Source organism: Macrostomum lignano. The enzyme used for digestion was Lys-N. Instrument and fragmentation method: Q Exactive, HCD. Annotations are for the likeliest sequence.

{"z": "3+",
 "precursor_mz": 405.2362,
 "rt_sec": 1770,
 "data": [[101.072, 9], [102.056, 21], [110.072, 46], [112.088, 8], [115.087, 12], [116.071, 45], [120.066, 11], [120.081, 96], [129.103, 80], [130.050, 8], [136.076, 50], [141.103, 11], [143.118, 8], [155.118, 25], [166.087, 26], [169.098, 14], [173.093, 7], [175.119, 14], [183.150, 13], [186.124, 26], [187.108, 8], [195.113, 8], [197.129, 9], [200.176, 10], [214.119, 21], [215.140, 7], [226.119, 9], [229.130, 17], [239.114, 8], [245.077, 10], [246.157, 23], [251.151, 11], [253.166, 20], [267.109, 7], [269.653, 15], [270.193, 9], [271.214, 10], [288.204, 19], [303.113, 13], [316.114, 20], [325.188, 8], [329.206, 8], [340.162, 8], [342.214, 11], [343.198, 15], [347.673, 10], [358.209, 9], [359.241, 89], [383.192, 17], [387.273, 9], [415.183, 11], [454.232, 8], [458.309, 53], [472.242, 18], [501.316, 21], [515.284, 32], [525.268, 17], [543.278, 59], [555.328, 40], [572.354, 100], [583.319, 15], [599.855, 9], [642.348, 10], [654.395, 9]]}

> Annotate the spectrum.
246.157 y2
359.241 y3
458.309 y4
572.354 y5
343.198 b3
472.242 b4
543.278 b5
642.348 b6
229.130 y2-NH3
342.214 y3-NH3
555.328 y5-NH3
654.395 y6-NH3
325.188 b3-H2O
454.232 b4-H2O
525.268 b5-H2O
200.176 a2
515.284 a5
316.114 internal DEA
415.183 internal VDEA
102.056 immonium E
112.088 immonium R-NH3

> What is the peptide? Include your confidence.
KVDEAVNVLRA
How sure: confident, 99%